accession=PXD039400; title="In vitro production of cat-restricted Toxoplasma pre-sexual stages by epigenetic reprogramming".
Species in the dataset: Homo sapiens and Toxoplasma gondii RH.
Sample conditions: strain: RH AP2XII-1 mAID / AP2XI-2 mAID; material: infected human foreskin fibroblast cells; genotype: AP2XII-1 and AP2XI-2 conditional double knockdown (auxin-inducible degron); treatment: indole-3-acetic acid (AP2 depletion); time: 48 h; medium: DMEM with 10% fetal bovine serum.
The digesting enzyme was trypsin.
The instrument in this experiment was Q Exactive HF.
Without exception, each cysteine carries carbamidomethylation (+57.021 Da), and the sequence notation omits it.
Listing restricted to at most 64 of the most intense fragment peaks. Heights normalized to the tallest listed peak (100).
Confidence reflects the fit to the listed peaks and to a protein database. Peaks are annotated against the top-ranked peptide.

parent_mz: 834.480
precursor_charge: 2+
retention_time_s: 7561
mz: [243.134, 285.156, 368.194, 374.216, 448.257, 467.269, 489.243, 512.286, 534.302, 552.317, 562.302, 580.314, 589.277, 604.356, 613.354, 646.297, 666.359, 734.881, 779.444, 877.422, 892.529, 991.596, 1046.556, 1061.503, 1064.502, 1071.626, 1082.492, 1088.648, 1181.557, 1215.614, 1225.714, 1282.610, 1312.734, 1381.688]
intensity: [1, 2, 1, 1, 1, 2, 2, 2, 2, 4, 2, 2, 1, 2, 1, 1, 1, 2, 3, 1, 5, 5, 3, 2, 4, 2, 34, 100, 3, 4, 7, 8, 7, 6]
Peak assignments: 666.359: y(5); 779.444: y(6); 892.529: y(7); 991.596: y(8); 1088.648: y(9); 1225.714: y(10); 613.354: y(10)++; 1312.734: y(11); 243.134: b(2); 580.314: b(5); 1071.626: y(9)-NH3; 604.356: y(10)-H2O++; 562.302: b(5)-H2O; 552.317: a(5)
Rank 1: LEISHPVILYQTVR (confidence 99%)
Modified residues: none; Monoisotopic mass: 1666.9406 Da; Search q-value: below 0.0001